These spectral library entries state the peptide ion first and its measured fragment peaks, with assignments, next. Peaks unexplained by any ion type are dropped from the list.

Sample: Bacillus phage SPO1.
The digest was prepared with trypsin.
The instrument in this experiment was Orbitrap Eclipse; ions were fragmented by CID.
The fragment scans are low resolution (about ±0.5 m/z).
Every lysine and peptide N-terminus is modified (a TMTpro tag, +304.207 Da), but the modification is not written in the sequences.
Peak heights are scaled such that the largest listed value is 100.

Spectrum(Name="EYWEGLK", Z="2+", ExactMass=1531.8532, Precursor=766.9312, ms2=[(406.12,7,"a1"),(434.02,56,"b1"),(435.16,6,"b1 M+1"),(451.09,56,"y1"),(452.09,7,"y1 M+1"),(550.23,4,"y6++"),(564.05,9,"y2"),(597.21,49,"b2"),(621.32,100,"y3"),(750.23,26,"y4"),(751.12,4,"y4 M+1"),(757.65,17,"precursor-H2O++"),(783.01,23,"b3"),(912.35,99,"b4"),(936.22,39,"y5"),(937.34,7,"y5 M+1"),(969.14,10,"b5"),(1082.24,45,"b6"),(1083.17,20,"b6 M+1"),(1099.25,58,"y6")])
Conf.: 0.99

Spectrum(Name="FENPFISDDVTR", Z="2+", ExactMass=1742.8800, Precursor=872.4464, ms2=[(375.04,39,"y3"),(452.02,28,"b1"),(490.08,81,"y4"),(491.04,13,"y4 M+1"),(553.09,9,"a2"),(581.01,40,"b2"),(581.95,14,"b2 M+1"),(605.00,23,"y5"),(606.12,10,"y5 M+1"),(692.02,43,"y6"),(693.18,13,"y6 M+1"),(694.98,95,"b3"),(695.86,24,"b3 M+1"),(805.07,15,"y7"),(806.09,8,"y7 M+1"),(863.17,29,"precursor-H2O++"),(939.14,23,"b5"),(952.14,15,"y8"),(1049.35,100,"y9"),(1052.11,33,"b6"),(1139.27,26,"b7"),(1140.17,13,"b7 M+1"),(1163.09,50,"y10"),(1164.07,23,"y10 M+1"),(1236.33,8,"b8-H2O"),(1254.31,65,"b8"),(1255.26,33,"b8 M+1"),(1369.26,58,"b9"),(1370.38,24,"b9 M+1")])
Conf.: 0.99

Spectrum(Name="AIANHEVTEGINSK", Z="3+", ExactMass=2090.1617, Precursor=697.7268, ms2=[(376.15,3,"b1"),(406.18,15,"b5++"),(451.19,26,"y1"),(452.18,4,"y1 M+1"),(470.86,85,"b6++"),(489.01,2,"b2"),(520.38,84,"b7++"),(538.19,23,"y2"),(539.08,9,"y2 M+1"),(561.55,20,"b8-H2O++"),(570.91,29,"b8++"),(626.36,53,"b9-H2O++"),(635.40,83,"b9++"),(652.15,66,"y3"),(653.16,25,"y3 M+1"),(663.92,100,"b10++"),(674.23,6,"b4"),(720.48,65,"b11++"),(765.11,11,"y4"),(777.20,24,"b12++"),(811.99,17,"b13-H2O++"),(820.88,14,"b13++"),(822.21,39,"y5"),(940.28,3,"b6"),(1052.32,14,"y7")])
Conf.: 0.99

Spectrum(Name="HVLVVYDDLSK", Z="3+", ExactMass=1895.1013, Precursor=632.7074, ms2=[(377.26,15,"b4++"),(426.79,15,"b5++"),(451.06,49,"y1"),(452.10,20,"y1 M+1"),(538.15,54,"y2"),(539.20,24,"y2 M+1"),(566.25,31,"b7++"),(623.70,40,"b8++"),(654.34,2,"b3"),(680.20,97,"b9++"),(714.65,10,"b10-H2O++"),(723.88,100,"b10++")])
Conf.: 0.98

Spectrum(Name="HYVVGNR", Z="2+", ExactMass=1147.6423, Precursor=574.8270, ms2=[(442.07,77,"b1"),(445.10,18,"y4"),(544.12,100,"y5"),(545.17,17,"y5 M+1"),(704.26,15,"b3"),(707.08,96,"y6"),(708.06,23,"y6 M+1"),(803.18,72,"b4"),(974.15,51,"b6"),(975.17,25,"b6 M+1")])
Conf.: 0.95